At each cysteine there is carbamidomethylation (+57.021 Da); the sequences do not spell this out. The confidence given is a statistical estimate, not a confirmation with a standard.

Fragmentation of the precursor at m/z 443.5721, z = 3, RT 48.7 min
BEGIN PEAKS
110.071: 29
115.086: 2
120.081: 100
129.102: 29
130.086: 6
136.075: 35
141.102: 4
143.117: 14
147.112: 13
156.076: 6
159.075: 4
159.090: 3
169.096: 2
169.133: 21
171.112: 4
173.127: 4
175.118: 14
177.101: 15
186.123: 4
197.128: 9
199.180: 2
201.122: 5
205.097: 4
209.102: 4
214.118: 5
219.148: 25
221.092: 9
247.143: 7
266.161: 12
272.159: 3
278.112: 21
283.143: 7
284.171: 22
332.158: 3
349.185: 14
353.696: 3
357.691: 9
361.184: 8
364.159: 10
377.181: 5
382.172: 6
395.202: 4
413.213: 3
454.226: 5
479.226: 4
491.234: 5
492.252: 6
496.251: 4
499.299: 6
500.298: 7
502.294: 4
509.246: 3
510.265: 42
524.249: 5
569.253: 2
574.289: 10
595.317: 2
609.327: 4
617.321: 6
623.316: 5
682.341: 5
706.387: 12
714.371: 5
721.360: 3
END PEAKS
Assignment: VFYGGVPVPEHK
Confidence: very high, 99%
Mass error: +1.5 ppm | Cleavages seen: 7 of 11
Peak annotations: 110.071 (imm. H), 120.081 (imm. F), 129.102 (y1-H2O+), 130.086 (y1-NH3+), 136.075 (imm. Y), 147.112 (y1+), 169.133 (int. VP-CO), 197.128 (int. VP), 214.118 (int. GGV), 219.148 (a2+), 221.092 (int. YG), 247.143 (b2+), 266.161 (y2-H2O+), 278.112 (int. YGG), 284.171 (y2+), 353.696 (y6++), 364.159 (int. PEH), 377.181 (int. YGGV), 395.202 (y3-H2O+), 413.213 (y3+), 492.252 (y4-H2O+), 496.251 (a5+), 510.265 (y4+), 524.249 (b5+), 623.316 (b6+), 706.387 (y6+)

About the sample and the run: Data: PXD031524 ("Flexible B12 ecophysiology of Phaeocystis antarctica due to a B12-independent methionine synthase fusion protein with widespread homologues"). The biological source of the sample is Phaeocystis antarctica. The digest was prepared with trypsin. Analysis was carried out on Q Exactive.